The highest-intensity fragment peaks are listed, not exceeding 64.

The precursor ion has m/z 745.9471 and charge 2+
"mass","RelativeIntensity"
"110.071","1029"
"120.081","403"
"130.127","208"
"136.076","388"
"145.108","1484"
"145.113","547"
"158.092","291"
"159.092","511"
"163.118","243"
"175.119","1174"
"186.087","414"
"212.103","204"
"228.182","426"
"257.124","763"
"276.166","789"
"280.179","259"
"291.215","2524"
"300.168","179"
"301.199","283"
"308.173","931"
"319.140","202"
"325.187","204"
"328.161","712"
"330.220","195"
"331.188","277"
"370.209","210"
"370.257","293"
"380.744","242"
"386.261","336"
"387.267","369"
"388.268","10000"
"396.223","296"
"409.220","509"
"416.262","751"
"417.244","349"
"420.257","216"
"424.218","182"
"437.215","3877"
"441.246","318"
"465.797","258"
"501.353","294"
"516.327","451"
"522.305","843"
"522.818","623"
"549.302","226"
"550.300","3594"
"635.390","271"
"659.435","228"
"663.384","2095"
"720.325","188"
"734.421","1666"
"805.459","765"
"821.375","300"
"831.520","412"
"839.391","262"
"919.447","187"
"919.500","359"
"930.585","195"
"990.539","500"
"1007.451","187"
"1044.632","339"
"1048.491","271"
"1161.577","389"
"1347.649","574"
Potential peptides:
1) [+144.1021]-YEILAANAIPK[+144.1021] 99%
Formula: C64[13C]6H115N15[15N]2O18
Bonds covered: 10 of 10
Protein's organism: Mus musculus
Observed mass: 1489.880 Da
Residues the ladder does not order: none
Peak assignments:
y2: 388.268
b2: 437.215
b3: 550.300
y1: 291.215
b4: 663.384
b5: 734.421
whole tag: 145.108
b1: 308.173
a3: 522.305
b6: 805.459
internal-AAN: 257.124
internal-AANA: 328.161
a2: 409.220
b8: 990.539
internal-AN: 186.087
immonium Y: 136.076
b7: 919.500
internal-NAIP: 396.223
y3: 501.353
y2-H2O: 370.257
internal-AN-CO: 158.092
a4: 635.390
a1: 280.179
internal-LAAN: 370.209

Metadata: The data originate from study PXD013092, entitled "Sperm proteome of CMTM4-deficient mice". Species sampled: Mus musculus. Sample details: material: sperm; itraq mix: Cmtm4 knockout and wild type. Cleaved with trypsin. Data were collected on Q Exactive.